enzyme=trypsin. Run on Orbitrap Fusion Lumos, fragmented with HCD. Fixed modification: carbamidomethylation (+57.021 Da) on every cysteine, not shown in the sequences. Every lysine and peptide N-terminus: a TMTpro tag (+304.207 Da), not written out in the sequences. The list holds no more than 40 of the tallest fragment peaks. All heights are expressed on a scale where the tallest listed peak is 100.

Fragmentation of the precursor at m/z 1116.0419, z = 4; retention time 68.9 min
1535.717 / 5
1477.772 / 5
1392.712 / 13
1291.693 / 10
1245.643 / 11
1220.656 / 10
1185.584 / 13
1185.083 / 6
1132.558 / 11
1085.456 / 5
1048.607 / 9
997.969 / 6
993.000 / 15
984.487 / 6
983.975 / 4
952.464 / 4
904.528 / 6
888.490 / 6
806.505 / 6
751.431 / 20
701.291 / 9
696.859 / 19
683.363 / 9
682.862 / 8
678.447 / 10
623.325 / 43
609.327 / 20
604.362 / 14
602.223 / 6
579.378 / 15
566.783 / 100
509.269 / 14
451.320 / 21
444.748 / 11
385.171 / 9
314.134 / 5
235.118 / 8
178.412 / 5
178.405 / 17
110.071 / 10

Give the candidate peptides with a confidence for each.
AVEFHEDLFPDTAGCVPATDPHSWWAGDNQQVQK
Probability correct: 99%
Other contenders: none

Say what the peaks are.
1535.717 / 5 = ?
1477.772 / 5 = y10
1392.712 / 13 = b9
1291.693 / 10 = y9
1245.643 / 11 = b8
1220.656 / 10 = y8
1185.584 / 13 = y18^2 iso1
1185.083 / 6 = y18^2
1132.558 / 11 = b7
1085.456 / 5 = ?
1048.607 / 9 = y6
997.969 / 6 = ?
993.000 / 15 = y14^2
984.487 / 6 = y14-NH3^2
983.975 / 4 = ?
952.464 / 4 = ?
904.528 / 6 = ?
888.490 / 6 = b5
806.505 / 6 = y4
751.431 / 20 = b4
701.291 / 9 = ?
696.859 / 19 = b9^2
683.363 / 9 = ?
682.862 / 8 = ?
678.447 / 10 = y3
623.325 / 43 = b8^2
609.327 / 20 = ?
604.362 / 14 = b3
602.223 / 6 = int(PDTAGC)
579.378 / 15 = y2
566.783 / 100 = b7^2
509.269 / 14 = b6^2
451.320 / 21 = y1
444.748 / 11 = b5^2
385.171 / 9 = int(PDTA)
314.134 / 5 = int(PDT)
235.118 / 8 = int(PH)
178.412 / 5 = ?
178.405 / 17 = ?
110.071 / 10 = immonium H

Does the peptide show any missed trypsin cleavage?
Zero missed sites.

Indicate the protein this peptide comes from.
Coronin-7 (CORO7, P57737), residues 349 to 382.

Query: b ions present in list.
b3, b4, b5, b6, b7, b8 and b9.

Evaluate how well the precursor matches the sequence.
Error in ppm: -0.7 (calculated m/z 1116.0427).